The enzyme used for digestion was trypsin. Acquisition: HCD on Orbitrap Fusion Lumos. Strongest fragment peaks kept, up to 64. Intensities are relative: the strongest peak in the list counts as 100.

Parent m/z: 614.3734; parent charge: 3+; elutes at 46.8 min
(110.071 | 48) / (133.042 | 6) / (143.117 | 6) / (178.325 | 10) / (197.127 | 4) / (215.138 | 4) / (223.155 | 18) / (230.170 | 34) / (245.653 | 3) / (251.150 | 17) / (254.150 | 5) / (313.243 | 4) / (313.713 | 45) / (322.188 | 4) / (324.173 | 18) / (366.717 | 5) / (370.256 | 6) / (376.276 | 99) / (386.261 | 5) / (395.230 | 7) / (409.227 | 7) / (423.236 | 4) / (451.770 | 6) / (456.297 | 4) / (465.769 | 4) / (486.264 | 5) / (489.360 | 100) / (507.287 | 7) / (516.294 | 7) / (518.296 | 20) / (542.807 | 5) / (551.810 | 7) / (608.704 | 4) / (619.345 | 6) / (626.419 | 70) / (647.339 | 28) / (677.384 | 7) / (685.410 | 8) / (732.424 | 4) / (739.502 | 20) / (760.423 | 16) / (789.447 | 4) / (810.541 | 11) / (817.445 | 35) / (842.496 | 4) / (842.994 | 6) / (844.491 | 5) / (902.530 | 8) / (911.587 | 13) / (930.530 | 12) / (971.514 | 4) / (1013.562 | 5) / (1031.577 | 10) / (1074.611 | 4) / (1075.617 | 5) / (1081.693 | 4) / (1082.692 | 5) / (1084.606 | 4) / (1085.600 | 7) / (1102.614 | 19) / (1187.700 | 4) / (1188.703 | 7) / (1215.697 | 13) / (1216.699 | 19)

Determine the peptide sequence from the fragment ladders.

With a charge of 3+, the precursor at m/z 614.3734 amounts to 1840.098 Da as a neutral molecule.

y-ion series, C-terminus onward, starting at 19.018 (water plus a proton):
y1 376.276: +357.258 = K(+229.16)
y2 489.360: +113.084 = L/I
y3 626.419: +137.059 = H
y4 739.502: +113.083 = L/I
y5 810.541: +71.039 = A
y6 911.587: +101.046 = T
y8 1081.693: +170.106 = a gap (could be A + V, or G + L/I, in either order)
From: last y ion; to: whole peptide (MH+); difference: 759.41 = a stretch that the mass alone does not identify

Start at 1.007 (a proton) and follow the b series from the N-terminus:
b2 518.296: +517.289 = a gap (could be C(+57.02) + K(+229.16), in either order)
b3 647.339: +129.043 = E
b4 760.423: +113.084 = L/I
b5 817.445: +57.022 = G
b6 930.530: +113.085 = L/I
b7 1031.577: +101.047 = T
b8 1102.614: +71.037 = A
b9 1215.697: +113.083 = L/I
Remaining mass between the last b ion and MH+ - H2O: 607.40 = a stretch that the mass alone does not identify

The steps fix {517.289}ELGLTALHLK[TMT6plex], where a mass stands for residues that they leave open. I and L are not distinguished.

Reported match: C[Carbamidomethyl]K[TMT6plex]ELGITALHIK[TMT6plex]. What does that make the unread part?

- C[Carbamidomethyl]K[TMT6plex]: calculated 517.289, observed 517.289
The peptide's calculated mass is 1840.101 Da.

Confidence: near certain, 99%
Ion assignments: 489.36 y2, 376.28 y1, 626.42 y3, 110.07 immonium H, 313.71 y3++, 817.45 b5, 230.17 whole tag, 647.34 b3, 739.50 y4, 518.30 b2, 1102.61 b8, 1216.70 b9 M+1, 324.17 b3++, 223.16 internal LH-CO, 251.15 internal LH, 760.42 b4, 1215.70 b9, 911.59 y6, 930.53 b6, 810.54 y5, 1031.58 b7, 902.53 a6, 409.23 b5++, 516.29 b7++, 551.81 b8++, 507.29 b7-H2O++, 619.35 a3, 370.26 y4++, 133.04 a1, 1075.62 a8 M+1, 1013.56 b7-H2O, 1082.69 y8 M+1, 542.81 b8-H2O++, 1074.61 a8, 789.45 a5, 608.70 p-NH3+++, 215.14 internal IT, 732.42 a4, 1081.69 y8, 1084.61 b8-H2O, 423.24 internal TALH, 322.19 internal ALH, 456.30 y6++, 197.13 internal IT-H2O, 465.77 b6++, 1187.70 a9